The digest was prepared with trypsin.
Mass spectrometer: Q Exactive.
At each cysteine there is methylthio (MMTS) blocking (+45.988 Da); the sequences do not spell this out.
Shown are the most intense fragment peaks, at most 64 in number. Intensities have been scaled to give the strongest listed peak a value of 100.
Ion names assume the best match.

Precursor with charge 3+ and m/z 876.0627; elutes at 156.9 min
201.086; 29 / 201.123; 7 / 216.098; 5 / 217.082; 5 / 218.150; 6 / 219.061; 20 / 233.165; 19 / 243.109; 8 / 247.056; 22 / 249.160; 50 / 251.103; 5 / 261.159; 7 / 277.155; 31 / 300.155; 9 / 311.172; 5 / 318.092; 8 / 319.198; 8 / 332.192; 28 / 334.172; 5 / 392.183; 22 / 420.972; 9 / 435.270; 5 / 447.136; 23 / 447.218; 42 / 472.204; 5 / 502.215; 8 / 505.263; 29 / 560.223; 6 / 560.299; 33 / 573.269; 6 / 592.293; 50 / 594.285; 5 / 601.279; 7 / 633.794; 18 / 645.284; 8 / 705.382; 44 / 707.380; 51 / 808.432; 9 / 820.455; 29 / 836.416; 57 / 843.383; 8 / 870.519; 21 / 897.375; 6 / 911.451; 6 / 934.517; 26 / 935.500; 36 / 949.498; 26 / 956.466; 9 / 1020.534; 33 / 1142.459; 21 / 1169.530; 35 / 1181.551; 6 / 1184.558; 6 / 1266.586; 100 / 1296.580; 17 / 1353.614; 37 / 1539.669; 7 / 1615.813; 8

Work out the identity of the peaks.
y3 (332.192) | y4 (447.218) | y5 (560.299) | y6 (707.380) | y7 (820.455) | y8 (949.498) | y9 (1020.534) | y10 (1169.530) | y11 (1266.586) | y11++ (633.794) | y12 (1353.614) | b2 (277.155) | b3 (392.183) | b8-H2O (897.375) | b11-H2O (1142.459) | a2 (249.160) | int. AE (201.086) | int. SL (201.123) | int. DT (217.082) | int. PC-CO (219.061) | int. LF-CO (233.165) | int. PC (247.056) | int. LF (261.159) | int. PCA (318.092) | int. PCAE (447.136) | int. PCAEL (560.223)

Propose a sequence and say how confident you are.
#1 YLDTTSSM[Oxidation]TGSLSPCAELFIDGQK (almost certain, 99%)

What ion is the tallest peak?
The peak at m/z 1266.586 is the ion y11, which here means the last 11 residues (PCAELFIDGQK), charge 1+.